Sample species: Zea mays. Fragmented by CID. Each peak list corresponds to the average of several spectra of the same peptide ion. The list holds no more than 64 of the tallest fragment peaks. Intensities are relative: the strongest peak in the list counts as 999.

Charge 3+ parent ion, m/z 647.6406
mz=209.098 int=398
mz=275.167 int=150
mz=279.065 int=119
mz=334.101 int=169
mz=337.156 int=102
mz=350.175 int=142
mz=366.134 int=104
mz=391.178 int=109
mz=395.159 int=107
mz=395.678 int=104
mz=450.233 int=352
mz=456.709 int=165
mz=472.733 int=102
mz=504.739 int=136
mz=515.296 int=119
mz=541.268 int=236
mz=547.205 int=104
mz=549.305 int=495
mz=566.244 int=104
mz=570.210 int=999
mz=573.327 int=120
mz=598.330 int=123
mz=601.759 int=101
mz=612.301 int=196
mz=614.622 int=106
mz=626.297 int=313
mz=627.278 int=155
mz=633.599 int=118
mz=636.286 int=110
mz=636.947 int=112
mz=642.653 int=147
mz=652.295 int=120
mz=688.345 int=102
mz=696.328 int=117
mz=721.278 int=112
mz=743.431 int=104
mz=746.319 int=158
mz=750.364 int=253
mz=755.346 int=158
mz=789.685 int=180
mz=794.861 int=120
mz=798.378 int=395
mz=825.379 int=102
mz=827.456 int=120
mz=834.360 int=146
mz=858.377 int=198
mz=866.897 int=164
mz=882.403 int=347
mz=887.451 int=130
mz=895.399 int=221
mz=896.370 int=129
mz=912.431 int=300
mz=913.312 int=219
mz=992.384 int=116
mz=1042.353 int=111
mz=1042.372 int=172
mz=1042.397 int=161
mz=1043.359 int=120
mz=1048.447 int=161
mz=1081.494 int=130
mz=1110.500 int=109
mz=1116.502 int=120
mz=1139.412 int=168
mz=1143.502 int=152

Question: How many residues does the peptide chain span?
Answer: Residues: 16.

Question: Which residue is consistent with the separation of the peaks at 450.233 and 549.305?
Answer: The gap comes to 99.072. The residue that fits is valine (V), residue mass 99.068.

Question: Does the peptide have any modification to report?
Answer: Yes, as follows: oxidation on M6.

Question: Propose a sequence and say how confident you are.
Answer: AHQLVM[Oxidation]EGFNWAHEQK
Probability: 0.99

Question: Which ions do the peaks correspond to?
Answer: {"b5": 549.31, "b2": 209.10, "y6": 798.38, "b4": 450.23, "b8": 882.40, "precursor-CH4SO(3+)": 626.30, "y7": 912.43, "y4": 541.27, "y7-NH3": 895.40, "y14-NH3(2+)": 858.38, "y5": 612.30, "int(M[Oxidation]EG)": 334.10, "y7(2+)": 456.71, "y14(2+)": 866.90, "y12(2+)": 746.32, "b10": 1143.50, "y2": 275.17, "y9": 1116.50, "b6": 696.33, "y6-NH3(2+)": 391.18, "int(HEQ)": 395.16, "b3": 337.16, "b7": 825.38}

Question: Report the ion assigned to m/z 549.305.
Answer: The signal at m/z 549.305 corresponds to b5, namely the first 5 residues (AHQLV), charge 1+.

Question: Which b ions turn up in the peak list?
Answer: b2, b3, b4, b5, b6, b7, b8 and b10.

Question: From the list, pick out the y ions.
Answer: y2, y4, y5, y6, y7, y9, y12 and y14.